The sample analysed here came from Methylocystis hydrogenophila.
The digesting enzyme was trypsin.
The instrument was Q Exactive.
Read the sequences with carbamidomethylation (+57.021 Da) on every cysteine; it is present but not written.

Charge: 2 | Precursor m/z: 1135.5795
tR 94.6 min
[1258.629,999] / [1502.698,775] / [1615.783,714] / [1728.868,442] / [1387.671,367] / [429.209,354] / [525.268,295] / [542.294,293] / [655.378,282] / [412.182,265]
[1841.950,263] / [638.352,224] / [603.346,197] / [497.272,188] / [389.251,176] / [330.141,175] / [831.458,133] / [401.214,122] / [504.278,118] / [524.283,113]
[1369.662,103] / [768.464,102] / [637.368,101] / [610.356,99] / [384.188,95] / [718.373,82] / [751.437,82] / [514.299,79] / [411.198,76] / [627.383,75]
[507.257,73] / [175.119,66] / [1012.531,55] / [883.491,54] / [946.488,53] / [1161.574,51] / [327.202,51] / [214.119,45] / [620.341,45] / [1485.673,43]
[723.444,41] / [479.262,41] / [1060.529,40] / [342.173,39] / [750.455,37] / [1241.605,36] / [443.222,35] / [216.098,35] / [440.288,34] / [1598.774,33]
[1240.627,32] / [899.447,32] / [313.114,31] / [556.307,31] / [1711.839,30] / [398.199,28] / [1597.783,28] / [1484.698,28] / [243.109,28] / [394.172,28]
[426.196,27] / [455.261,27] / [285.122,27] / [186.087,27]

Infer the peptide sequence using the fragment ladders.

Precursor m/z 1135.5795 at 2+ works out to 2269.144 Da neutral mass.

We read the y series from the C-terminus, starting from water plus a proton (19.018):
y1 175.119: +156.101 = R
y3 389.251: +214.132 = a gap that may be L/I + T (this step gives no order)
y4 504.278: +115.027 = D
y5 603.346: +99.068 = V
y6 718.373: +115.027 = D
y7 831.458: +113.085 = L/I
y8 946.488: +115.030 = D
y9 1060.529: +114.041 = N
y10 1161.574: +101.045 = T
y11 1258.629: +97.055 = P
y12 1387.671: +129.042 = E
y13 1502.698: +115.027 = D
y14 1615.783: +113.085 = L/I
y15 1728.868: +113.085 = L/I
y16 1841.950: +113.082 = L/I
How far from the last y ion to MH+? 428.20 = a gap, left open

From the N-terminus, the b series, with one proton (1.007) as its origin:
b? 216.098: +215.091 = a gap that may be N + T, or Q + S (this step gives no order)
b? 330.141: +114.043 = N
b? 429.209: +99.068 = V
b? 542.294: +113.085 = L/I
b? 655.378: +113.084 = L/I
b? 768.464: +113.086 = L/I
b? 883.491: +115.027 = D
b? 1012.531: +129.040 = E

These singly charged ions give only part of the sequence: [gap 215.091]NVLLLDEPTNDLDVD[gap 214.132]R. L is written for L/I.

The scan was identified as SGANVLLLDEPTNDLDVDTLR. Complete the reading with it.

215.091 Da is SGA, whose residues add up to 215.091.
214.132 Da is TL, whose residues add up to 214.132.
Its calculated mass is 2269.144 Da, and the precursor gives 2269.144.

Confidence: 0.99
Peak identities: 175.119 is y1; 389.251 is y3; 504.278 is y4; 603.346 is y5; 718.373 is y6; 831.458 is y7; 946.488 is y8; 1060.529 is y9; 1161.574 is y10; 1258.629 is y11; 1387.671 is y12; 1502.698 is y13; 1615.783 is y14; 1728.868 is y15; 1841.950 is y16; 216.098 is b3; 330.141 is b4; 429.209 is b5; 542.294 is b6; 655.378 is b7; 768.464 is b8; 883.491 is b9; 1012.531 is b10; 1240.627 is y11-H2O; 1241.605 is y11-NH3; 1369.662 is y12-H2O; 1484.698 is y13-H2O; 1485.673 is y13-NH3; 1597.783 is y14-H2O; 1711.839 is y15-NH3; 313.114 is b4-NH3; 411.198 is b5-H2O; 412.182 is b5-NH3; 524.283 is b6-H2O; 525.268 is b6-NH3; 637.368 is b7-H2O; 638.352 is b7-NH3; 750.455 is b8-H2O; 751.437 is b8-NH3; 401.214 is a5; 514.299 is a6; 627.383 is a7; 186.087 is int AN; 214.119 is int NV; 243.109 is int GAN; 327.202 is int NVL; 440.288 is int NVLL; 1598.774 is y14-H2O isotope